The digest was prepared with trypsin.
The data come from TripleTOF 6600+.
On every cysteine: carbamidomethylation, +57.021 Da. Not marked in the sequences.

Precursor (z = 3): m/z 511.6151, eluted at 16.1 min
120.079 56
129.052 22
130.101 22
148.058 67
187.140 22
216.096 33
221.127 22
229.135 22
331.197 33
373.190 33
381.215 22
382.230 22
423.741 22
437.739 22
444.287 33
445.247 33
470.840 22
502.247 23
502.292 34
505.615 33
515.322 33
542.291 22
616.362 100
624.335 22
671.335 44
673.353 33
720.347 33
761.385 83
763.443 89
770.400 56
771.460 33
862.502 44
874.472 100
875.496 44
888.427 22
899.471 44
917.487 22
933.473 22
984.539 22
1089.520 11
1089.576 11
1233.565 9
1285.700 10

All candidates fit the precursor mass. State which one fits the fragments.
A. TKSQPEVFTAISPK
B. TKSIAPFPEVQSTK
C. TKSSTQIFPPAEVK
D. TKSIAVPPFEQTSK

Answer A: TKSQPEVFTAISPK. The b and y ions that match come to 12 for A, 1 for B, 0 for C and 1 for D.

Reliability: secure, 99%
What each peak is:
imm. F 120.079
y3 331.197
y4 444.287
b4 445.247
precursor-18^3 505.615
y5 515.322
b5 542.291
y6 616.362
b6 671.335
y7 763.443
b7 770.400
y8 862.502
b8-18 899.471
b8 917.487
b10 1089.576
y12-18 1285.700